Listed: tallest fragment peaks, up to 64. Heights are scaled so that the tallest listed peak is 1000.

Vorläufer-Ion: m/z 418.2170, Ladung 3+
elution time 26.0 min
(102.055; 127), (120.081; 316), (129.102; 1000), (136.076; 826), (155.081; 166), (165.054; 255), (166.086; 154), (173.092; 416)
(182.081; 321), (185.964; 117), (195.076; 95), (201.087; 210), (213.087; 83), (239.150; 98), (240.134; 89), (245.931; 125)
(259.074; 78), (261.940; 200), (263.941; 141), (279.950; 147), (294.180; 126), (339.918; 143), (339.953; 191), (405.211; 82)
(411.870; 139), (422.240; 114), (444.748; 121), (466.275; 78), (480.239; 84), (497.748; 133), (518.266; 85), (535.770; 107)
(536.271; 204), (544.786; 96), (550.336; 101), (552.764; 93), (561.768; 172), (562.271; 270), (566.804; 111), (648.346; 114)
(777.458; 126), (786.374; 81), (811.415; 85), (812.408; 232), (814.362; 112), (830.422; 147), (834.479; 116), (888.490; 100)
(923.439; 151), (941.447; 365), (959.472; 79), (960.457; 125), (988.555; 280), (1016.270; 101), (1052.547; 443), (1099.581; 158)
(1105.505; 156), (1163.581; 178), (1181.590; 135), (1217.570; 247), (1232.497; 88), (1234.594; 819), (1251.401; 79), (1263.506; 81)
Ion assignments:
| m/z | ion |
|---|---|
| 166.086 | y1 |
| 294.180 | y2 |
| 422.240 | y3 |
| 550.336 | y4 |
| 777.458 | y6 |
| 1052.547 | y8 |
| 1181.590 | y9 |
| 201.087 | b2 |
| 959.472 | b8 |
| 480.239 | b8^2 |
| 405.211 | y3-NH3 |
| 888.490 | y7-NH3 |
| 444.748 | y7-NH3^2 |
| 988.555 | y8-CH4SO |
| 518.266 | y8-NH3^2 |
| 1163.581 | y9-H2O |
| 814.362 | b7-NH3 |
| 941.447 | b8-H2O |
| 535.770 | b9-NH3^2 |
| 173.092 | a2 |
| 102.055 | immonium E |
| 120.081 | immonium F |
Best hit: AEM(+15.99)QNLKQKF [0.99]
Mods: oxidation on M3 | Chemical formula: C54H89N15O17S | Calculated monoisotopic mass: 1251.6282 Da | Intensity explained: 32% | Bond coverage: 7 of 9 | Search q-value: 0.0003 | Measured neutral mass: 1251.629 Da

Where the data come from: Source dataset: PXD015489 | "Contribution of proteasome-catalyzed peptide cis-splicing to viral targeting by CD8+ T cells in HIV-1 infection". Sample organism: Homo sapiens. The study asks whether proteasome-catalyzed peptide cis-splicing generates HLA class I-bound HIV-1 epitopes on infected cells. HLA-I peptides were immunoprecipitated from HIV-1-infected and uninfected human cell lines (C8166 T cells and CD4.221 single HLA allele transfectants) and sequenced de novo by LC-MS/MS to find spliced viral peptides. Sample details: strain: C8166; material: T cell line cells; treatment: HIV-1 IIIB infection; extract: HLA class I-bound peptides (W6/32 immunoprecipitation). Proteolytic digestion was not part of the sample preparation. Spectra from Orbitrap Fusion Lumos.